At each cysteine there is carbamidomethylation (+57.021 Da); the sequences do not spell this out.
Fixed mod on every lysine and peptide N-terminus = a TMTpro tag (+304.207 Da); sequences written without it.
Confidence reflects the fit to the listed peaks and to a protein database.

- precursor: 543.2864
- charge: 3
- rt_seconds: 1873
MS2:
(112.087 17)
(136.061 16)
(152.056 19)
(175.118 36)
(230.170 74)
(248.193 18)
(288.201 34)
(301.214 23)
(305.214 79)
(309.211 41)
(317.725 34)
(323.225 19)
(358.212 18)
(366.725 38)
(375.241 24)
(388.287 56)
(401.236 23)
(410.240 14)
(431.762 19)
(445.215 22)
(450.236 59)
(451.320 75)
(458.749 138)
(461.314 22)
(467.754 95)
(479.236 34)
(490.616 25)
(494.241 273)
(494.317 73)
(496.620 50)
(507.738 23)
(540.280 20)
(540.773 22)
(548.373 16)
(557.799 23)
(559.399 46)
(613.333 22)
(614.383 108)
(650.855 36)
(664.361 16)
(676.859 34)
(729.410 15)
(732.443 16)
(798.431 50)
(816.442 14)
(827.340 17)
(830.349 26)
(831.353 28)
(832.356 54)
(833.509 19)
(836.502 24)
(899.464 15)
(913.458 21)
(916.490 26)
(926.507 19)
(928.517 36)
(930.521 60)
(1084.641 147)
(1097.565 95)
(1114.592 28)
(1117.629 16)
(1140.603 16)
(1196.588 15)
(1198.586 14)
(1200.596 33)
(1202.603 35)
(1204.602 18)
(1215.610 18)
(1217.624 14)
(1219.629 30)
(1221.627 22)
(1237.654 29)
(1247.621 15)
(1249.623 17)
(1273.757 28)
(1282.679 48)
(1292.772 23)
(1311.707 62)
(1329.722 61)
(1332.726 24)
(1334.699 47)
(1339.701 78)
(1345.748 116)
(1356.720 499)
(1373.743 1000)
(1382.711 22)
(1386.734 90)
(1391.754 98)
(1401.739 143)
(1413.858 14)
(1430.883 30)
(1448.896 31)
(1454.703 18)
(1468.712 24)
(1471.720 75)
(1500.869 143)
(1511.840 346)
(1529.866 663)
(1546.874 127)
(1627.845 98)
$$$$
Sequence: RRDS[Phospho]DYK
Estimated confidence: fairly confident, 90%
Theoretical neutral mass: 1626.8376 Da; Error: -0.2 ppm; Source protein: RNA-binding protein 5 (Rbm5, Q91YE7); Position in protein: 34-40; Taxon: Mus musculus; Precursor neutral mass: 1626.837 Da; Order not shown by the fragments: none
Labelled peaks: {"451.32": "y1", "614.38": "y2", "729.41": "y3", "461.31": "b1", "309.21": "b2++", "732.44": "b3", "366.73": "b3++", "507.74": "b5++", "798.43": "y4-H3PO4", "913.46": "y5-H3PO4", "358.21": "b3-NH3++", "401.24": "b4-H3PO4++", "916.49": "b5-H3PO4", "458.75": "b5-H3PO4++", "540.28": "b6-H3PO4++", "1627.85": "p", "112.09": "imm. R-NH3", "305.21": "intact tag"}

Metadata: Biological source: Mus musculus. Sample details: material: chondrocytes; extract: phosphopeptide enriched (Fe-NTA); fraction: 08. Proteolysis was carried out with trypsin. Instrument of acquisition: Orbitrap Fusion Lumos.